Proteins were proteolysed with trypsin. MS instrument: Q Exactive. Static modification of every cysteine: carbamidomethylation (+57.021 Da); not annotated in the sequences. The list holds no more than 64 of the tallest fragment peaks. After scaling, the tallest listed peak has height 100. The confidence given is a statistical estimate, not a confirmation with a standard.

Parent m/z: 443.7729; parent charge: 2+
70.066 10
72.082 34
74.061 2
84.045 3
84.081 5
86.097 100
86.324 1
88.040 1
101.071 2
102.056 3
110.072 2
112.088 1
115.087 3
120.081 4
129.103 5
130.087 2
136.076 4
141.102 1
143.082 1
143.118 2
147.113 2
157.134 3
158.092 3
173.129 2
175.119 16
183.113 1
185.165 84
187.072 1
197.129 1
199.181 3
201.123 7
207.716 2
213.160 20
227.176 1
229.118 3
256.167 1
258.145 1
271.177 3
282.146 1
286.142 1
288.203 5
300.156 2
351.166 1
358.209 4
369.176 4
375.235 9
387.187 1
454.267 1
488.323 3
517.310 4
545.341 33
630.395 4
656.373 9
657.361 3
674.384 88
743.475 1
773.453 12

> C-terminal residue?
R, arginine.

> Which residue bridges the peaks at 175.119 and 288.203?
With a residue mass of 113.084, leucine or isoleucine (L/I) matches the gap of 113.084.

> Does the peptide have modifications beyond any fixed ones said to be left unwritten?
Negative.

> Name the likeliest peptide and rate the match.
1. LVEGLSIR (firm)

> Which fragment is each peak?
175.119 -> y1, 288.203 -> y2, 375.235 -> y3, 488.323 -> y4, 545.341 -> y5, 674.384 -> y6, 773.453 -> y7, 213.160 -> b2, 158.092 -> y1-NH3, 271.177 -> y2-NH3, 358.209 -> y3-NH3, 656.373 -> y6-H2O, 657.361 -> y6-NH3, 185.165 -> a2, 173.129 -> int. LS-CO, 183.113 -> int. LS-H2O, 187.072 -> int. EG, 201.123 -> int. LS, 229.118 -> int. VE, 258.145 -> int. GLS, 282.146 -> int. EGL-H2O, 286.142 -> int. VEG, 300.156 -> int. EGL, 387.187 -> int. EGLS, 72.082 -> imm. V, 84.045 -> imm. E-H2O, 86.097 -> imm. L/I, 102.056 -> imm. E, 112.088 -> imm. R-NH3

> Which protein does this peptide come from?
23S rRNA (uracil(1939)-C(5))-methyltransferase RlmD (rlmD, A0A1B4PSB5, Burkholderia cepacia), residues 218 to 225 (shared; other genes: 2).